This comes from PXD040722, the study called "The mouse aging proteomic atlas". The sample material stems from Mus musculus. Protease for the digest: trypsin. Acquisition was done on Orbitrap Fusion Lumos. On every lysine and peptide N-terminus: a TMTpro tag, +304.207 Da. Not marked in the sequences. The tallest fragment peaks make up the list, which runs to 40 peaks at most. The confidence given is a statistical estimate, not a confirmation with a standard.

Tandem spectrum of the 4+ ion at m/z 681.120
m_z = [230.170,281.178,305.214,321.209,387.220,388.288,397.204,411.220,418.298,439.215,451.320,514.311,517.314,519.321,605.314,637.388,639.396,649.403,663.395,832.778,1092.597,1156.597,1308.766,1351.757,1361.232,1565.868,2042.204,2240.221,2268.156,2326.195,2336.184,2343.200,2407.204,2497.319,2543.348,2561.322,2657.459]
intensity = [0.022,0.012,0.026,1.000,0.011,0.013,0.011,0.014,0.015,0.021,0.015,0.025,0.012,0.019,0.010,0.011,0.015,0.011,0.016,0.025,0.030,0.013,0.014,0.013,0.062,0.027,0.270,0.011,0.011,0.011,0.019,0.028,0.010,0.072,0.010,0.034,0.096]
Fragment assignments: 451.320 = y1 +K, 1156.597 = y7, 418.298 = b1 +L, 1308.766 = b6, 1565.868 = b9 +AAD, 1092.597 = y7-CH4SO, 1361.232 = precursor 2+, 305.214 = intact tag
Proposed peptides:
1) LEEAEKAADESERGM(ox)K, probable
PTMs: oxidation on M15; Elemental formula: C96[13C]21H196N24[15N]6O40S; Calculated mass: 2720.4472 Da; Cleavages seen: 4 of 15; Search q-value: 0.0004